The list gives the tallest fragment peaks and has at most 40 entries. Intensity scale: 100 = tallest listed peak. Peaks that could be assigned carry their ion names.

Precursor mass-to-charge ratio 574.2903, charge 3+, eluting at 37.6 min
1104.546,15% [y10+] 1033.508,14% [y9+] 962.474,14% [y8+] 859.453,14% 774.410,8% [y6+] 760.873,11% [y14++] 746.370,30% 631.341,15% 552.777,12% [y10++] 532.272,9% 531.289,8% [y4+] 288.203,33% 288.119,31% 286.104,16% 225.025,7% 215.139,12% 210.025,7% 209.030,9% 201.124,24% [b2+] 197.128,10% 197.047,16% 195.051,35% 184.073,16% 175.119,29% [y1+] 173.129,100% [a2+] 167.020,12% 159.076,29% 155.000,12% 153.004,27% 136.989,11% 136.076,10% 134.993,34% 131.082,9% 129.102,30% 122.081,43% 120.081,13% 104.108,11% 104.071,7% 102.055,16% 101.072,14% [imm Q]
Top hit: TVDTSIAAGMKDQLDR
ID confidence: probable
Chemical formula: C70H121N21O27S
Error: +1.7 ppm
Neutral mass: 1719.849 Da
Stretches of unproven order: T1-V2, D3-I6, G9-M10, K11-D12, Q13-D15
Probable second peptide in the scan: TGEIDVEDLR (2+), giving b2+ at 159.08 | b3+ at 288.12 | y2+ at 288.20 | y4+ at 532.27 | y5+ at 631.34 | y6+ at 746.37 | y7+ at 859.45

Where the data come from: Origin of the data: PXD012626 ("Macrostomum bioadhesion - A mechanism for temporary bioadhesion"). The biological source of the sample is Macrostomum lignano. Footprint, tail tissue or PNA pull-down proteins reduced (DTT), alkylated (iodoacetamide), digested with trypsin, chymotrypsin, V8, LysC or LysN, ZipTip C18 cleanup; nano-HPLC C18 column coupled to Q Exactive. The sample: strain: DV1. Peptides were generated by digestion with trypsin. Spectra were recorded on Q Exactive using HCD fragmentation.